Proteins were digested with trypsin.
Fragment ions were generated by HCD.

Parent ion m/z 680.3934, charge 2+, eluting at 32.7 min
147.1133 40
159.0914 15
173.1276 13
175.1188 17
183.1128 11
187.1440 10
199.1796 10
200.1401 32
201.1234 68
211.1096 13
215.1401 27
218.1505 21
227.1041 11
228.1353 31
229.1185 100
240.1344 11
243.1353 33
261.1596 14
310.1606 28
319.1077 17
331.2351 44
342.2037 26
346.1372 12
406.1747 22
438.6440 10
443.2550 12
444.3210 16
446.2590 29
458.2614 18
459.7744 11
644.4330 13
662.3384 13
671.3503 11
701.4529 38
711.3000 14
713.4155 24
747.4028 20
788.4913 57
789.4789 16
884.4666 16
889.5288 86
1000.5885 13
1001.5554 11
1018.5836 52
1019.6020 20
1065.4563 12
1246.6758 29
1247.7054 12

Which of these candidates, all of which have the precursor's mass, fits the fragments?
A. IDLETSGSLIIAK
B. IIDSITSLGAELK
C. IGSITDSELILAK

A: IDLETSGSLIIAK. Matched b and y fragment ions: 12 for A, 4 for B and 5 for C.

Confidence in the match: 99%
Ion assignments: y1 = 147.11, y2-H2O = 200.14, a2 = 201.12, b2-H2O = 211.11, int(LE-CO) = 215.14, y2 = 218.15, b2 = 229.12, int(LE) = 243.14, y3 = 331.24, b3 = 342.20, y4 = 444.32, y6 = 644.43, y7 = 701.45, y8 = 788.49, y9 = 889.53, y10-NH3 = 1001.56, y10 = 1018.58, y12 = 1246.68